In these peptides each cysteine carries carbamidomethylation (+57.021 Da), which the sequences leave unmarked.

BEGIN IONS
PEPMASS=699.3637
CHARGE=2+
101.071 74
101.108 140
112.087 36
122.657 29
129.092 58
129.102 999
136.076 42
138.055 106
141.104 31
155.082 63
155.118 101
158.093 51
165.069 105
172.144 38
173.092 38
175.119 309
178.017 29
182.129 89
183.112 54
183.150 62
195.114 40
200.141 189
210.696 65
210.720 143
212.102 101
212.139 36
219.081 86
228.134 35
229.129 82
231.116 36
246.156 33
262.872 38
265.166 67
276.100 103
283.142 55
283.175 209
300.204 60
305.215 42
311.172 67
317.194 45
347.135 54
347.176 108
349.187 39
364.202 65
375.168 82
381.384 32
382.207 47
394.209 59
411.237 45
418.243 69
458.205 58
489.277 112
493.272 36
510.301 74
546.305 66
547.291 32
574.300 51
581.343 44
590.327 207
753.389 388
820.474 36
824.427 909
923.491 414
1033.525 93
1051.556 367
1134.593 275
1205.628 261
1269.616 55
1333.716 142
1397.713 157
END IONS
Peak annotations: 175.119 is y1 | 246.156 is y2 | 317.194 is y3 | 418.243 is y4 | 489.277 is y5 | 590.327 is y6 | 753.389 is y7 | 824.427 is y8 | 923.491 is y9 | 1051.556 is y10 | 1269.616 is y12 | 200.141 is b2 | 347.176 is b3 | 574.300 is b5 | 158.093 is y1-17 | 229.129 is y2-17 | 1134.593 is y11-64 | 1205.628 is y12-64 | 182.129 is b2-18 | 183.112 is b2-17 | 283.175 is b3-64 | 411.237 is b4-64 | 458.205 is b4-17 | 510.301 is b5-64 | 581.343 is b6-64 | 101.108 is a1 | 172.144 is a2 | 546.305 is a5 | 155.082 is internal TA-18 | 173.092 is internal TA | 219.081 is internal AM(+15.99) | 228.134 is internal QV | 276.100 is internal M(+15.99)Q | 375.168 is internal M(+15.99)QV | 101.071 is imm Q | 112.087 is imm R-17 | 136.076 is imm Y
Suggested sequence: KAM(+15.99)QVAYTATAAR [0.99]
Modified residues: oxidation on M3
Share of listed intensity explained: 63%
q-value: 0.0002
Order not fixed by the main ion series: none

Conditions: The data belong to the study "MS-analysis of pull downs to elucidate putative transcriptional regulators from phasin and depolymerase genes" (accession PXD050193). The sample originates from Cupriavidus necator H16. The digestion used trypsin. Which instrument? Q Exactive HF. Multiply charged fragments may be listed at their singly charged m/z, since the data were charge-deconvoluted.